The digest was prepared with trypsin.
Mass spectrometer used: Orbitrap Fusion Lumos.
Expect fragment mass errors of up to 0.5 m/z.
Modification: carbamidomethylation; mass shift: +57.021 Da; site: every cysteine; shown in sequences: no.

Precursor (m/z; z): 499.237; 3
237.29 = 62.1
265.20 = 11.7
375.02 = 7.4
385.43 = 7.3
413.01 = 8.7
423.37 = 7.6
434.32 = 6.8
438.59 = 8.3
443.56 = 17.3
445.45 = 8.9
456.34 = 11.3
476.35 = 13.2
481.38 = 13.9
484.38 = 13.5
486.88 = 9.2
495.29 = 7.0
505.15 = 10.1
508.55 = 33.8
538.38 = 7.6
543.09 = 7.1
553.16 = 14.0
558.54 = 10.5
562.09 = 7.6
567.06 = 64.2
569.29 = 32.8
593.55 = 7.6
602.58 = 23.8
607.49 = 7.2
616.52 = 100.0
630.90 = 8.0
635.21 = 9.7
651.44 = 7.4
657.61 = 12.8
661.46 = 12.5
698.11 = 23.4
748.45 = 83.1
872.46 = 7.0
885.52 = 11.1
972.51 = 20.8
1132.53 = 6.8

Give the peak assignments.
538.38: y4
651.44: y5
748.45: y6
885.52: y7
443.56: y7++
972.51: y8
486.88: y8++
1132.53: y9
567.06: y9++
616.52: y10++
698.11: y11++
265.20: b2
434.32: y7-H2O++
607.49: y10-H2O++
237.29: a2

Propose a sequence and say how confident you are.
TYVCSHPLDRTF (0.99)

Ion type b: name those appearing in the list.
b2.

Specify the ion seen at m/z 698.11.
The ion at m/z 698.11 is y11++, corresponding to the last 11 residues (YVCSHPLDRTF), charge 2+.

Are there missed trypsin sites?
The peptide has 1, after R10.

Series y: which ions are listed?
y4, y5, y6, y7, y8, y9, y10 and y11.